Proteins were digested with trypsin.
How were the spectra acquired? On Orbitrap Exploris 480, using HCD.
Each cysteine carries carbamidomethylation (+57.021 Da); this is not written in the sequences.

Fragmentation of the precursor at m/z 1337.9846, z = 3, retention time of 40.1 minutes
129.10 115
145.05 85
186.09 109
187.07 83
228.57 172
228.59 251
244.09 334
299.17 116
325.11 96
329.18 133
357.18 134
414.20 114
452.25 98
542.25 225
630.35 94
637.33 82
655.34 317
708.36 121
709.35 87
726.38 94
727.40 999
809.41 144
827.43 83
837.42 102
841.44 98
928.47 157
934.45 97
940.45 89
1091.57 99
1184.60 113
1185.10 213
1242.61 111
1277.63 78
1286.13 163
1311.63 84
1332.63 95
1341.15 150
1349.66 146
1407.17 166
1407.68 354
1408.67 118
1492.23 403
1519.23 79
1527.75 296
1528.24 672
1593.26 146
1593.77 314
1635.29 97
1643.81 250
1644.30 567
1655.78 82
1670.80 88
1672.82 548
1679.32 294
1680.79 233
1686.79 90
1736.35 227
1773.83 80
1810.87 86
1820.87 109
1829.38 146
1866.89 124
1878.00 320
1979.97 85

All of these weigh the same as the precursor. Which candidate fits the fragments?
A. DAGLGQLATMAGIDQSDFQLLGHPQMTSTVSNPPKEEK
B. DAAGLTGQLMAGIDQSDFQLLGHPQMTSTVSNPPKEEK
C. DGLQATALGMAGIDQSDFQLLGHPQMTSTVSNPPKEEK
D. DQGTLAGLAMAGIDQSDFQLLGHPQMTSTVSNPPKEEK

DAGLGQLATMAGIDQSDFQLLGHPQMTSTVSNPPKEEK, labeled A.

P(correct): 99%
Fragment annotation:
* 129.10 = y1-H2O
* 186.09 = int GQ
* 187.07 = b2
* 244.09 = b3
* 299.17 = int LGQ
* 329.18 = a4
* 357.18 = b4
* 414.20 = b5
* 452.25 = int PPKE
* 542.25 = b6
* 630.35 = y5
* 637.33 = b7-H2O
* 655.34 = b7
* 708.36 = b8-H2O
* 709.35 = b8-NH3
* 726.38 = b8
* 727.40 = y6
* 809.41 = b9-H2O
* 827.43 = b9
* 841.44 = y7
* 928.47 = y8
* 940.45 = b10-H2O
* 1184.60 = y21²⁺
* 1185.10 = y21²⁺ iso1
* 1341.15 = y24-NH3²⁺
* 1349.66 = y24²⁺
* 1407.17 = y25²⁺
* 1407.68 = y25²⁺ iso1
* 1492.23 = y27²⁺
* 1519.23 = y28-NH3²⁺
* 1527.75 = y28²⁺
* 1528.24 = y28²⁺ iso1
* 1593.26 = y29²⁺
* 1593.77 = y29²⁺ iso1
* 1635.29 = y30-NH3²⁺
* 1643.81 = y30²⁺
* 1655.78 = y15-NH3
* 1670.80 = y31-NH3²⁺
* 1672.82 = y15
* 1679.32 = y31²⁺
* 1773.83 = b18-H2O
* 1866.89 = y17
* 1979.97 = y18